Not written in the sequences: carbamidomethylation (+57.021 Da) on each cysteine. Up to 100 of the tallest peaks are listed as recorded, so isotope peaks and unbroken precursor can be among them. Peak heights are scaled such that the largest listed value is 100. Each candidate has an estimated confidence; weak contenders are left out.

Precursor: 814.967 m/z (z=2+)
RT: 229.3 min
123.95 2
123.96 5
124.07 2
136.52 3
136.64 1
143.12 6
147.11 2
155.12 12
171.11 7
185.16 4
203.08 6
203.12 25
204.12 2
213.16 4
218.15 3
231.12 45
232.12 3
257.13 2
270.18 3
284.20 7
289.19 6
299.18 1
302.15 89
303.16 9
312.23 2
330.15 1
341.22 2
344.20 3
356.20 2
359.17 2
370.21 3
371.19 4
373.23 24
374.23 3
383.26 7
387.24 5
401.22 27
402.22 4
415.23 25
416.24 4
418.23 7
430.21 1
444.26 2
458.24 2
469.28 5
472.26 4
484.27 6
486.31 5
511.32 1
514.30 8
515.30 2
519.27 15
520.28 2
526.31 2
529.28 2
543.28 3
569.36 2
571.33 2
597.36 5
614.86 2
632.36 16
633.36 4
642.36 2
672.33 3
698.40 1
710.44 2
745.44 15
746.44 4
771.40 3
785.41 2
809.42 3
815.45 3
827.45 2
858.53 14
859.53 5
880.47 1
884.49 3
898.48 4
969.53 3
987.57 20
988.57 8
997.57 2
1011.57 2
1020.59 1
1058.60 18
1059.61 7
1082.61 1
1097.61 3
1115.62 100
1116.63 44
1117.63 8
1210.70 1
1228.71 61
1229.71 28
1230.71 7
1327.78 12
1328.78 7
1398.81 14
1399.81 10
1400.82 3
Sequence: VMAVLGAELILTEAAK, 99%
Mods: none
Calculated mass: 1627.9219 Da
Matched intensity: 87%
Bond coverage: 14 of 15
Measured neutral mass: 1627.919 Da
Marked peaks: y11 = 1115.62, b3 = 302.15, y12 = 1228.71, b2 = 231.12, y11+i = 1116.63, y12+i = 1229.71, b4 = 401.22, a2 = 203.12, internal MAVL = 415.23, a4 = 373.23, y9 = 987.57, y10 = 1058.60, y6 = 632.36, y5 = 519.27, y7 = 745.44, y8 = 858.53, y14 = 1398.81, y13 = 1327.78, y14+i = 1399.81, b3+i = 303.16, y11+2i = 1117.63, y9+i = 988.57, b5 = 514.30, y4 = 418.23, internal AVL = 284.20, y13+i = 1328.78, internal AV = 171.11, y10+i = 1059.61, y12+2i = 1230.71, y3 = 289.19, internal AV-CO = 143.12, internal MA = 203.08, a5 = 486.31, y8+i = 859.53, internal VL = 213.16, y6+i = 633.36, b4+i = 402.22, y7+i = 746.44, internal MAVL+i = 416.24, internal LGAE = 371.19, internal VL-CO = 185.16, b2+i = 232.12, y2 = 218.15, b8 = 771.40, a4+i = 374.23, y11-H2O = 1097.61, internal VLG = 270.18, b9 = 884.49, y14+2i = 1400.82, y1 = 147.11, y5+i = 520.28, internal AVLG = 341.22, y12^2 = 614.86, b5+i = 515.30, b6 = 571.33, b7 = 642.36, b10 = 997.57, a2+i = 204.12, y12-H2O = 1210.70

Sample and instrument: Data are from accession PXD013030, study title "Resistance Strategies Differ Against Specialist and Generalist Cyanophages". Sample details: organism: Synechococcus; treatment: cyanophage infection. The digestion used trypsin. The peptide ions were fragmented by HCD; the mass spectrometer was Q Exactive.